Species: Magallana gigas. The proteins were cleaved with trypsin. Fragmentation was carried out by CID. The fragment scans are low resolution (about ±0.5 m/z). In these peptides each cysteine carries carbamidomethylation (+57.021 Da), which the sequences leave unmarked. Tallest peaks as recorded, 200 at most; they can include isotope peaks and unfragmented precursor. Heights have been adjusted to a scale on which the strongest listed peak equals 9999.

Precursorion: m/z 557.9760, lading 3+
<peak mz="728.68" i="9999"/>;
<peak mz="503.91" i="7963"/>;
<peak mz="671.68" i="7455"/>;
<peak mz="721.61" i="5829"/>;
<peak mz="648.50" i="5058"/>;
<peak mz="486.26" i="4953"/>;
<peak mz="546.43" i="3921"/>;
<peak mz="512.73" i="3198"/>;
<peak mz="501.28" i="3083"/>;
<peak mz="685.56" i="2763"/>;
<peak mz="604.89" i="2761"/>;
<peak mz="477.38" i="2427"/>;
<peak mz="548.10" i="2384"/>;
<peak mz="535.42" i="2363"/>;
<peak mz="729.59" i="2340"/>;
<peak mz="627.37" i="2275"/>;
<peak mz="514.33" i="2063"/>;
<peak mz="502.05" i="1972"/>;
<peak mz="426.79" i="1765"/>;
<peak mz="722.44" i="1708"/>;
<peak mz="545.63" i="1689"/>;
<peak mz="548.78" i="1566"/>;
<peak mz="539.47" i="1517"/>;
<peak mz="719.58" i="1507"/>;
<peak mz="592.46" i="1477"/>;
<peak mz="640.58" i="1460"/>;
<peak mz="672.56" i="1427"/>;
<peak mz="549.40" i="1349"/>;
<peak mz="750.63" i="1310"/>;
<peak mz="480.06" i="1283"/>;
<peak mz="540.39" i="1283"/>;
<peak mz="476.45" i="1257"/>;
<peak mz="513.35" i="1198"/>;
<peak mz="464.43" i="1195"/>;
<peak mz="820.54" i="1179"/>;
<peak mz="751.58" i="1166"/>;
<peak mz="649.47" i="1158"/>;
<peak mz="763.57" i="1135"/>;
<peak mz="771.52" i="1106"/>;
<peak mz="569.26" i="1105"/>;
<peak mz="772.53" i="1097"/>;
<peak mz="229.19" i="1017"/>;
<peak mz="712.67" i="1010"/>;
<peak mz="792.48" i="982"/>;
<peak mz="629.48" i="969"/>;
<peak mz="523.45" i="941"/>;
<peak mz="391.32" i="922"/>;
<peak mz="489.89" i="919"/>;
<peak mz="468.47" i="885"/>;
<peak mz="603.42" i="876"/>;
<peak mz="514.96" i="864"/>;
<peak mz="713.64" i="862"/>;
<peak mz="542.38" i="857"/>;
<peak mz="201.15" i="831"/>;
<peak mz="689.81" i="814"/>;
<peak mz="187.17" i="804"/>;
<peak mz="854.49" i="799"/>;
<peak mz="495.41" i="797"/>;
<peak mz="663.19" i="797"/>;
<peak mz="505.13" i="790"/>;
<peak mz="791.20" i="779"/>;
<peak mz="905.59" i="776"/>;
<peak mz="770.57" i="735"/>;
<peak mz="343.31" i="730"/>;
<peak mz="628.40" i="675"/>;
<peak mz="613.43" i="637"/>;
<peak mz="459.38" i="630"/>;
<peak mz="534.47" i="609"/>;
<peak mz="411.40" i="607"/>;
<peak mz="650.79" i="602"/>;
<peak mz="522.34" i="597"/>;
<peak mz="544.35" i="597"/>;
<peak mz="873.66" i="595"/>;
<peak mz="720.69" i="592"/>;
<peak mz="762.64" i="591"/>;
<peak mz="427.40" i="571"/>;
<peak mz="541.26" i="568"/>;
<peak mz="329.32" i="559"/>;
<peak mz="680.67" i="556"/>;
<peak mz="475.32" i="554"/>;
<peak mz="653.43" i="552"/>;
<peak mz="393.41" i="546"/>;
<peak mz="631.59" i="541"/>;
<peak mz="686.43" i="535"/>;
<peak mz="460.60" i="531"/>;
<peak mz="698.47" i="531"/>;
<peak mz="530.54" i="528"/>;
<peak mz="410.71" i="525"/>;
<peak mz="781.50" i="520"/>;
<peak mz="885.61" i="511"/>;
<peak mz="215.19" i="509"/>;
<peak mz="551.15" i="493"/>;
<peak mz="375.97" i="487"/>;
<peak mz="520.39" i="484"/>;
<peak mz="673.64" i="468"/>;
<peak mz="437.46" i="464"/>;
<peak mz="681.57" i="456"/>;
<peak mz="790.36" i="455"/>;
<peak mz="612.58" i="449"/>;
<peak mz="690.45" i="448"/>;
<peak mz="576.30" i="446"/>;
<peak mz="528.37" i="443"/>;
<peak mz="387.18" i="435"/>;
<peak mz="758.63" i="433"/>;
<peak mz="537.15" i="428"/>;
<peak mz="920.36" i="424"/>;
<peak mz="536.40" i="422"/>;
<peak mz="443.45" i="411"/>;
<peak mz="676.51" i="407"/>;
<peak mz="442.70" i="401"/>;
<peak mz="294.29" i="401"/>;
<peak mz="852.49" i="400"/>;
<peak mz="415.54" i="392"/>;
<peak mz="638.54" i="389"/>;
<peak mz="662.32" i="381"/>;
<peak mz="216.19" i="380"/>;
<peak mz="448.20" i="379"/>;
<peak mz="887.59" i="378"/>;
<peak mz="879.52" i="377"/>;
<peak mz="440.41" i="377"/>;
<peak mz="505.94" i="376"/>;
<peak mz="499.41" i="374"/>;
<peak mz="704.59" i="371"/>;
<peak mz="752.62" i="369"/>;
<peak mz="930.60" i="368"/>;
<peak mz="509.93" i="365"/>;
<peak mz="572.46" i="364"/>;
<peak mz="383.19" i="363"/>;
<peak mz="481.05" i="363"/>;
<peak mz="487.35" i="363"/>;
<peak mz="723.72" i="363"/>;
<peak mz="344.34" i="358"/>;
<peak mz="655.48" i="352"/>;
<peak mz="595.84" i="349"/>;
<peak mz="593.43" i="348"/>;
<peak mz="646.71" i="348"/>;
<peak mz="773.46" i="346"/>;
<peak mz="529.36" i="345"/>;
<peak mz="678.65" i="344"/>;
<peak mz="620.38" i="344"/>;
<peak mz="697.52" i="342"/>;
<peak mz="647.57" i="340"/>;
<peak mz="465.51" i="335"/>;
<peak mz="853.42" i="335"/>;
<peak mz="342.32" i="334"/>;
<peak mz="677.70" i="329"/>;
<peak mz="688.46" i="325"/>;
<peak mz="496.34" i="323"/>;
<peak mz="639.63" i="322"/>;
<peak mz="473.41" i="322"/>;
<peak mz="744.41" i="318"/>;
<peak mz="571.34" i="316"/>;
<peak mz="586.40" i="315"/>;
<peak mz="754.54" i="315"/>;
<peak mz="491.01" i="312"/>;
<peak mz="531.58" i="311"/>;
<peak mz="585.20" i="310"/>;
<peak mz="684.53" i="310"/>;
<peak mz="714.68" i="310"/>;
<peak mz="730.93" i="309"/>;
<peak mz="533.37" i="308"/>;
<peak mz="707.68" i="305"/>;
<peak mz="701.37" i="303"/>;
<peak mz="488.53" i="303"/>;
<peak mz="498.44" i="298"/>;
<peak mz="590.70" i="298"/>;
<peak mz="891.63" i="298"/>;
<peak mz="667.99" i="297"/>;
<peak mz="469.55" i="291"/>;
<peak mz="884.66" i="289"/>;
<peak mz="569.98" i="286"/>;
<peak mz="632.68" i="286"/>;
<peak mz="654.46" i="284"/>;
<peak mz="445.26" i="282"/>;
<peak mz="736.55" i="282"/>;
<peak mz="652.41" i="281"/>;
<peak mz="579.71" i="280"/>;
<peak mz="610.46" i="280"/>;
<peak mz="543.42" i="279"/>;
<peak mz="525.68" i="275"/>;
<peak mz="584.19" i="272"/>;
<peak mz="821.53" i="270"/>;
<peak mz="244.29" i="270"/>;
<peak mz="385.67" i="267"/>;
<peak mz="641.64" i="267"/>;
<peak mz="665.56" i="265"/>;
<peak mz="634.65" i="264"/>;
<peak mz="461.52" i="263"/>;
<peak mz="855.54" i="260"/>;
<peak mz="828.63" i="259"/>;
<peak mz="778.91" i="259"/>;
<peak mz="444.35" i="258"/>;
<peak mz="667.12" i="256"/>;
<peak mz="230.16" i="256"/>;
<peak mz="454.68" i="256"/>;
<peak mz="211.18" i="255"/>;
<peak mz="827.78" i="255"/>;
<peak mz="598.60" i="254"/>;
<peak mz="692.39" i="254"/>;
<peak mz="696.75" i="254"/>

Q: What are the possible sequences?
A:
  NRLENPGATALAAVFK (firm, 99%)

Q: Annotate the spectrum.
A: 294.29 (y2), 391.32 (b7++), 426.79 (b8++), 464.43 (y4), 465.51 (y4 M+1), 468.47 (b9-H2O++), 477.38 (b9++), 503.91 (b10-H2O++), 512.73 (b10++), 513.35 (b4), 523.45 (y11++), 535.42 (y5), 536.40 (y5 M+1), 604.89 (b12++), 627.37 (b5), 628.40 (b5 M+1), 640.58 (b13++), 648.50 (y6), 649.47 (y6 M+1), 719.58 (y7), 720.69 (y7 M+1), 763.57 (b15++ or b7-H2O), 781.50 (b7), 820.54 (y8), 821.53 (y8 M+1), 852.49 (b8), 891.63 (y9)

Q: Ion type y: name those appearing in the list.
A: y2, y4, y5, y6, y7, y8, y9 and y11.

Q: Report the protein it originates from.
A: Ran-GTPase activating protein 1 C-terminal domain-containing protein (A0A8W8LFC7), residues 191 to 206 (not unique: other genes encoding it, 2).

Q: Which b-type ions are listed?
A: b4, b5, b7, b8, b9, b10, b12 and b13.

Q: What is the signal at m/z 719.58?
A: The signal at m/z 719.58 corresponds to y7, namely the last 7 residues (ALAAVFK), charge 1+.